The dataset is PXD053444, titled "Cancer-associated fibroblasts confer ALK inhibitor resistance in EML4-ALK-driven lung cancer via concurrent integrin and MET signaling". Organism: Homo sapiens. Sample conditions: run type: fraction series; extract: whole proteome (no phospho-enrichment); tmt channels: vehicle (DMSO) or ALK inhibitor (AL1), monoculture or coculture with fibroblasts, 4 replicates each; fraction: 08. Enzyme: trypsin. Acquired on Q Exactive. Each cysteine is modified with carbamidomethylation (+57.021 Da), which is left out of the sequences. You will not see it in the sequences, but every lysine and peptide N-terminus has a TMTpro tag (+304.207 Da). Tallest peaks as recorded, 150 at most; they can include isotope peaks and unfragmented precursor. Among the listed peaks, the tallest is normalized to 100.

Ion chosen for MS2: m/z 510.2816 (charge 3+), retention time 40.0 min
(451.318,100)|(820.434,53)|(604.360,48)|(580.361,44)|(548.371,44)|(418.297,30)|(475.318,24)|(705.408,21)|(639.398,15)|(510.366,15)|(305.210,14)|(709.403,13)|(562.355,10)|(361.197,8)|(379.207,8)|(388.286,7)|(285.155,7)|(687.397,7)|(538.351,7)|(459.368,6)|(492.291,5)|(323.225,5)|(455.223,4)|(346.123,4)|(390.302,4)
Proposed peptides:
* LGETDEEK (0.99)
PTMs: only the fixed ones
Molecular formula: C53[13C]14H111N11[15N]4O24
Theoretical neutral mass: 1527.8277 Da
Explained intensity: 71%
Cleavages seen: 7 of 7
Protein: Small ribosomal subunit protein mS23 (MRPS23, Q9Y3D9)
Position in protein: 109-116
Taxon: Homo sapiens
Order taken from the database: none
Annotation: 346.123 int. ETD, 390.302 a1, 418.297 b1, 451.318 y1, 475.318 b2, 562.355 y2-18, 580.361 y2, 604.360 b3, 687.397 b4-18, 705.408 b4, 709.403 y3, 820.434 b5